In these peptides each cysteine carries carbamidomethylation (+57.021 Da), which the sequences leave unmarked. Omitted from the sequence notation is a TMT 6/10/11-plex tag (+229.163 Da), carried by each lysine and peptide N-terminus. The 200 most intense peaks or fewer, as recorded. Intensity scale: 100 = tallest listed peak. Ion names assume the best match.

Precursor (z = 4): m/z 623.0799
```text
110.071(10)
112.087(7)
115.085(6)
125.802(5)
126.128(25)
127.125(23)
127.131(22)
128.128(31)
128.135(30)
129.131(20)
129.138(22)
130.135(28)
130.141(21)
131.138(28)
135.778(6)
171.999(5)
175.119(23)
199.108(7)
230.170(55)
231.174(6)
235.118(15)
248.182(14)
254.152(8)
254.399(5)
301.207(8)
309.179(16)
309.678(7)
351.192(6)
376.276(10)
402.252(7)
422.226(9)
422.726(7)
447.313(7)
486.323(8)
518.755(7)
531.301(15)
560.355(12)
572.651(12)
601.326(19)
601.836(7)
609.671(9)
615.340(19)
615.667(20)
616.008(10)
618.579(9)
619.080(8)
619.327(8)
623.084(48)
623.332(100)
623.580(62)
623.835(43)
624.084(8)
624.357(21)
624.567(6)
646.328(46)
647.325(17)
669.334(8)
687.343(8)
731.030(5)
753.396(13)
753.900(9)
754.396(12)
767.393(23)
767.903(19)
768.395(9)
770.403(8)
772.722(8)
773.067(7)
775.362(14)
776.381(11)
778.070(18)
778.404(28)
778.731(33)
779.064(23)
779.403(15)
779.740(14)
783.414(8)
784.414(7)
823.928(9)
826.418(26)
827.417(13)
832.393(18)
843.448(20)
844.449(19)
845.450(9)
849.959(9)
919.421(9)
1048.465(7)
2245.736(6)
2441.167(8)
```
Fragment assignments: 112.087 Imm-R-NH3, 126.128 reporter ion, 127.125 reporter ion, 127.131 reporter ion, 128.128 reporter ion, 128.135 reporter ion, 129.131 reporter ion, 129.138 reporter ion, 130.135 reporter ion, 130.141 reporter ion, 131.138 reporter ion, 175.119 y(1), 230.170 cleaved tag, 231.174 cleaved tag iso1, 301.207 b(1), 309.179 y(5)²⁺, 309.678 y(5)²⁺ iso1, 402.252 b(2), 422.226 y(7)²⁺, 422.726 y(7)²⁺ iso1, 486.323 int. QK, 531.301 b(3), 615.340 y(14)³⁺, 618.579 parent-H2O⁴⁺, 623.084 parent⁴⁺, 623.332 parent⁴⁺ iso1, 623.580 parent⁴⁺ iso2, 623.835 parent⁴⁺ iso3, 646.328 b(4), 669.334 int. PEATNR, 767.393 b(10)²⁺, 775.362 b(5), 823.928 b(11)²⁺, 826.418 y(7)-NH3, 827.417 y(7)-NH3 iso1, 832.393 b(6), 843.448 y(7), 844.449 y(7) iso1, 845.450 y(7) iso2, 919.421 b(7), 1048.465 b(8)
Likeliest peptide: ATEDEGSEQKIPEATNRR, 99%
Mods: only the fixed ones | Calculated monoisotopic mass: 2488.2923 Da | Precursor error: -0.7 ppm | Matched intensity: 63% | Neutral mass: 2488.290 Da | Residues the ladder does not order: Q9-K10, P12-E13, A14-R17

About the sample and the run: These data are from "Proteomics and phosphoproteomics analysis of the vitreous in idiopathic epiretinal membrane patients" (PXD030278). The sample derives from Homo sapiens. Sample conditions: material: vitreous humor. Proteolysis: trypsin. These are HCD spectra acquired on Orbitrap Exploris 480.